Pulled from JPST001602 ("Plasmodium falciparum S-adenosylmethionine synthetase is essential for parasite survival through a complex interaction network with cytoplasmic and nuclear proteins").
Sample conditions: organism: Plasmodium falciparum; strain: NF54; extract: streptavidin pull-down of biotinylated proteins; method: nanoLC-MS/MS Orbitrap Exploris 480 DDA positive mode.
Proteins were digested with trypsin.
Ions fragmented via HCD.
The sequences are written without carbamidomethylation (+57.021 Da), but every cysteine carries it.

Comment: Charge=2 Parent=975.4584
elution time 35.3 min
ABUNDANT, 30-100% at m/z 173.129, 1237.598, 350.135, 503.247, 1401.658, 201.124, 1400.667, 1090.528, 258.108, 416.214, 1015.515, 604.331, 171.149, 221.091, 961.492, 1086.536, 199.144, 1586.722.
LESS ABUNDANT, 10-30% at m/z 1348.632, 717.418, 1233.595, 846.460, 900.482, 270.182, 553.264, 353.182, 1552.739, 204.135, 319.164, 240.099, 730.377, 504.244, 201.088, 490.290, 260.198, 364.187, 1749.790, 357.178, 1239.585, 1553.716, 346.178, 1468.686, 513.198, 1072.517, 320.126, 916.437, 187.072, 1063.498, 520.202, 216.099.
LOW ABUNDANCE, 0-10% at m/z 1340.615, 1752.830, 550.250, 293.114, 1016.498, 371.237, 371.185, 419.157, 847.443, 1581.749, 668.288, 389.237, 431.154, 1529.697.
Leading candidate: SIYGEYFEDEINTELK 99%
Molecular formula: C88H128N18O32
Mass error: +4.1 ppm
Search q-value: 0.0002
Neutral mass: 1948.902 Da
Peaks accounted for: a2 173.129, b2 201.124, y2 260.198, b3-H2O 346.178, internal-YGE 350.135, internal-EIN 357.178, b3 364.187, y3 389.237, y4 490.290, internal-YGEY 513.198, b5 550.250, y5 604.331, y6 717.418, y7 846.460, y8 961.492, y9-H2O 1072.517, y9 1090.528, y10 1237.598, y11 1400.667, y12 1529.697, y13 1586.722, y14 1749.790